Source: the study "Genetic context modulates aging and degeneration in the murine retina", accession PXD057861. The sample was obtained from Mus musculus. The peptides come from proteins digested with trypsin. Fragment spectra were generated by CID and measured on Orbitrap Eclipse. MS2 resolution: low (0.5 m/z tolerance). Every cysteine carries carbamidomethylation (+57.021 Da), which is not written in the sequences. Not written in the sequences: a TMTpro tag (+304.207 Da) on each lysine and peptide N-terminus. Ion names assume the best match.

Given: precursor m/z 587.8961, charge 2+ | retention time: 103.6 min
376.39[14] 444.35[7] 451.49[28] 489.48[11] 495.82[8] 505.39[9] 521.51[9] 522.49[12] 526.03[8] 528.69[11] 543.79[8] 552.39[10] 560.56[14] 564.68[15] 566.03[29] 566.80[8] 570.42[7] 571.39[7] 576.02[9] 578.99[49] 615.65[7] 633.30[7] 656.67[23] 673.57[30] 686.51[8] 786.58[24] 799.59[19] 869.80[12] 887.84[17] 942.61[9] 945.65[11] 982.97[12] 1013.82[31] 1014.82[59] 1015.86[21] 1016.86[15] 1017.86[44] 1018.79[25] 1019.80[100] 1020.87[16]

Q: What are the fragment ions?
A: {"y5": 615.65, "y6": 686.51, "y7": 799.59, "b1": 376.39, "b2": 489.48, "b3": 560.56, "b4": 673.57, "b5": 786.58, "b6": 887.84, "b6-H2O": 869.80, "p-H2O++": 578.99}

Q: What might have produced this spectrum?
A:
1. ALAILTLR - 99%

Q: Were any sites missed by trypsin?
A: Missed cleavages: none.

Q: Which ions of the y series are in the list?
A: y5, y6 and y7.

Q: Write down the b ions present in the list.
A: b1, b2, b3, b4, b5 and b6.

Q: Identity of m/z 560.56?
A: m/z 560.56 represents b3, namely the first 3 residues (ALA), charge 1+.